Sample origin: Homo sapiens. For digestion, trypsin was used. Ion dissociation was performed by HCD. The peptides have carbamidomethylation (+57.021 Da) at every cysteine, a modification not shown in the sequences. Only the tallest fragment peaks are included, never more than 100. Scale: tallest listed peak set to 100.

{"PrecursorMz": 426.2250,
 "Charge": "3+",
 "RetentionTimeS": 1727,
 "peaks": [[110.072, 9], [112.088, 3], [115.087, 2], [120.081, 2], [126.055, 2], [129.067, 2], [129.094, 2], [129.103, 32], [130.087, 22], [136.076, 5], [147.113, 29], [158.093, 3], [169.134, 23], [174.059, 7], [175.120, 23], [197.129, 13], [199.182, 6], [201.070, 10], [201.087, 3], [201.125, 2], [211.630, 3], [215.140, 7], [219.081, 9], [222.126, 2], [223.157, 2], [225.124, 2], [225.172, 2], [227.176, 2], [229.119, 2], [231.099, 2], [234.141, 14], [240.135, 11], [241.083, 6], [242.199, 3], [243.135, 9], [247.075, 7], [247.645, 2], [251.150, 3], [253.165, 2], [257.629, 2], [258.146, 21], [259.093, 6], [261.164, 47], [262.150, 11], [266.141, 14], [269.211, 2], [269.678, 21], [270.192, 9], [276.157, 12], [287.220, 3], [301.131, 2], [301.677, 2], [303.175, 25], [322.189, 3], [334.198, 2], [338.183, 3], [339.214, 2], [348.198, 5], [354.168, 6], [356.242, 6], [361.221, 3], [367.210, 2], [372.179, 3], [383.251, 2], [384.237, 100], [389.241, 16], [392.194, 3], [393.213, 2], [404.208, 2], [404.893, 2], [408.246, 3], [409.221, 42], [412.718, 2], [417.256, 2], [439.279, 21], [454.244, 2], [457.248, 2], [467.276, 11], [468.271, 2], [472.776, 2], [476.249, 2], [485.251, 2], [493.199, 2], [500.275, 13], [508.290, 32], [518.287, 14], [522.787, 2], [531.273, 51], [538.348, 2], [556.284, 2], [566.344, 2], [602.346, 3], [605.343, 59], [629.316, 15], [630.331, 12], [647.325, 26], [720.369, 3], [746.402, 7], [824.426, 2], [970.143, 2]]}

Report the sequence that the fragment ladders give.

The precursor ion (m/z 426.2250, charge 3+) has a neutral mass of 1275.653 Da.

Stepping through the y ions from the C-terminus, beginning from water plus a proton (19.018):
y1 147.113: +128.095 = K
y2 276.157: +129.044 = E
y3 389.241: +113.084 = L/I
y4 518.287: +129.046 = E
y5 647.325: +129.038 = E
y6 746.402: +99.077 = V
The whole peptide (MH+) lies 530.26 above the last y ion, matching a gap (residues unknown)

From the N-terminus, the b series, with one proton (1.007) as its origin:
b2 270.192: +269.185 = a gap (could be L/I + R, in either order)
b3 384.237: +114.045 = N
b4 531.273: +147.036 = M(+15.99)
b5 630.331: +99.058 = V

These steps get as far as <269.185>NM[+15.9949]VEELEK, leaving the gaps open. Mass does not tell L from I, so L stands for either.

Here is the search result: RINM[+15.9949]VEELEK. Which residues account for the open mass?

RI weighs 269.185, for the gap of 269.185.
The peptide's calculated mass is 1275.649 Da.

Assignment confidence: 99%
Peak labels: 384.237 is b3, 531.273 is b4, 129.103 is y1-18, 147.113 is y1, 647.325 is y5, 130.087 is y1-17, 258.146 is y2-18, 389.241 is y3, 629.316 is y5-18, 518.287 is y4, 266.141 is b4(2+), 500.275 is y4-18, 276.157 is y2, 630.331 is b5, 467.276 is b4-64, 270.192 is b2, 746.402 is y6, 354.168 is internal-EEL-18, 356.242 is a3, 372.179 is internal-EEL, 112.088 is R-17 immonium, 602.346 is a5, 242.199 is a2, 404.893 is precursor-64(3+), 824.426 is b7-64, 566.344 is b5-64, 253.165 is b2-17, 367.210 is b3-17, 257.629 is b4-17(2+)
Probable co-eluting peptide: MDPVAYR (2+), giving 175.120 is y1, 247.075 is b2, 338.183 is y2, 409.221 is y3, 508.290 is y4, 605.343 is y5, 720.369 is y6